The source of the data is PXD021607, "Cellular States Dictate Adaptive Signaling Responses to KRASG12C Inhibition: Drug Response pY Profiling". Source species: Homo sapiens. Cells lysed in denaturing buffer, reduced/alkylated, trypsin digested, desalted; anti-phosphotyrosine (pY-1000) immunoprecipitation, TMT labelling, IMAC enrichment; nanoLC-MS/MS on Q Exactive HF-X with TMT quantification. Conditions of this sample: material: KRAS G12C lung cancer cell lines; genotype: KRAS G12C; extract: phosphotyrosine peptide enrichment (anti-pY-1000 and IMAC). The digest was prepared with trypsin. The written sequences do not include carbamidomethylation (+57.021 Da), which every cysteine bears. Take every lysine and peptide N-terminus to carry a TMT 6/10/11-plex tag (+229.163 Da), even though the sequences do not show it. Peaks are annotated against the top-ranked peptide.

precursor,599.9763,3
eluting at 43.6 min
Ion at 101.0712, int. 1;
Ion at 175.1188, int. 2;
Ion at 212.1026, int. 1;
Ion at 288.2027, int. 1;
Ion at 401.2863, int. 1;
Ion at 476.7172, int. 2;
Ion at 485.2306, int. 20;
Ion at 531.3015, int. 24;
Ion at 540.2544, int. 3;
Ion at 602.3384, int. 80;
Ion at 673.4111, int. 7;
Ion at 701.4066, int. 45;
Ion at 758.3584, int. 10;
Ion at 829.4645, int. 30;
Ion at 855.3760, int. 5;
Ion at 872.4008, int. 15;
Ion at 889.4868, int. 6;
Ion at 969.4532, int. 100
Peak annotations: 175.1188 is y1 +R, 288.2027 is y2 +I, 401.2863 is y3 +L, 758.3584 is y5 +NY(+79.97), 872.4008 is y6 +N, 969.4532 is y7 +P, 485.2306 is y7²⁺, 531.3015 is b3 +VSD, 602.3384 is b4 +A, 701.4066 is b5 +V, 829.4645 is b6 +Q, 855.3760 is y6-NH3, 476.7172 is y7-NH3²⁺, 673.4111 is a5, 212.1026 is int(PN), 101.0712 is imm(Q)
Proposed peptide: VSDAVQPNNY(+79.97)LIR (99%)
Theoretical neutral mass: 1796.9025 Da
Cleavages seen: 9 of 12
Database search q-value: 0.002
From protein: Plakophilin-4 (PKP4, Q99569)
Residues: 105-117
Organism: Homo sapiens